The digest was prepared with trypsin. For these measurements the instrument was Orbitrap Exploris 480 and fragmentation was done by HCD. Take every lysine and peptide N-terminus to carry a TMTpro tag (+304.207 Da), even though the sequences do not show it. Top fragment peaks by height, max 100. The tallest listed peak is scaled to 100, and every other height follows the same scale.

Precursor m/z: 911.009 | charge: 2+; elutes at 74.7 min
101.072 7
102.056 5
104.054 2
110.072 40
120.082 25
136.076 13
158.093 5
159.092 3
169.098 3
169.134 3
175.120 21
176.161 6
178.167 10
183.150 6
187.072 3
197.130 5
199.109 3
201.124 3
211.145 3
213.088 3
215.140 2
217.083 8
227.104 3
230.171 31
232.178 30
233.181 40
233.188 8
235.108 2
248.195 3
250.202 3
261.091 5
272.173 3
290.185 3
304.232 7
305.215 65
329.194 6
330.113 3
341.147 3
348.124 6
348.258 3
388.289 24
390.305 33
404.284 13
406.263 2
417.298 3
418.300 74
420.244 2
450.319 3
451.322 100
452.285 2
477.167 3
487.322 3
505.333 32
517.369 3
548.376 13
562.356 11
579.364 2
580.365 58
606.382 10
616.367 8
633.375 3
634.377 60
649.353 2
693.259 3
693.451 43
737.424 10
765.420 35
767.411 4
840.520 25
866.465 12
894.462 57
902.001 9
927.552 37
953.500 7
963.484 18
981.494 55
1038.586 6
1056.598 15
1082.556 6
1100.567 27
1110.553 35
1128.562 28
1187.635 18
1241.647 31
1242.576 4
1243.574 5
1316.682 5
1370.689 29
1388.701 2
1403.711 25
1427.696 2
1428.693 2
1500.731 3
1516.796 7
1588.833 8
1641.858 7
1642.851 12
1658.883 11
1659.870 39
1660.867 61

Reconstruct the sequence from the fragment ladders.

The precursor at m/z 911.009, charge 2+, has a neutral mass of 1820.003 Da.

Take water plus a proton (19.018) as the start and read the y series from the C-terminus:
y1 451.322: +432.304 = K(+304.21)
y2 580.365: +129.043 = E
y3 693.451: +113.086 = L/I
y4 840.520: +147.069 = F
y5 927.552: +87.032 = S
y6 1056.598: +129.046 = E
y7 1187.635: +131.037 = M
y8 1316.682: +129.047 = E
y9 1403.711: +87.029 = S
What remains between the final y ion and the whole peptide (MH+)? 417.30 = L/I with the terminal +304.21

The b ions, taken from the N-terminus, build up from a proton (1.007):
b1 418.300: +417.293 = L/I with the terminal +304.21
b2 505.333: +87.033 = S
b3 634.377: +129.044 = E
b4 765.420: +131.043 = M
b5 894.462: +129.042 = E
b6 981.494: +87.032 = S
b7 1128.562: +147.068 = F
b8 1241.647: +113.085 = L/I
b9 1370.689: +129.042 = E
Difference between MH+ less water and the last b ion: 432.31 = K(+304.21)

The spectrum matches LSEMESFLEK, whose calculated mass is 1819.989 Da. These steps cannot tell L from I.

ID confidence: near certain, 99%
Marked peaks: 102.056: immonium E | 104.054: immonium M | 120.082: immonium F | 217.083: internal-SE | 235.108: internal-SF | 261.091: internal-EM | 305.215: cleaved tag | 330.113: internal-SEM-H2O | 348.124: internal-SEM | 390.305: a1 | 418.300: b1 | 451.322: y1 | 477.167: internal-SEME | 487.322: b2-H2O | 505.333: b2 | 562.356: y2-H2O | 580.365: y2 | 606.382: a3 | 616.367: b3-H2O | 634.377: b3 | 693.451: y3 | 737.424: a4 | 765.420: b4 | 840.520: y4 | 866.465: a5 | 894.462: b5 | 902.001: p-H2O 2+ | 927.552: y5 | 953.500: a6 | 963.484: b6-H2O | 981.494: b6 | 1038.586: y6-H2O | 1056.598: y6 | 1100.567: a7 | 1110.553: b7-H2O | 1128.562: b7 | 1187.635: y7 | 1241.647: b8 | 1316.682: y8 | 1370.689: b9 | 1403.711: y9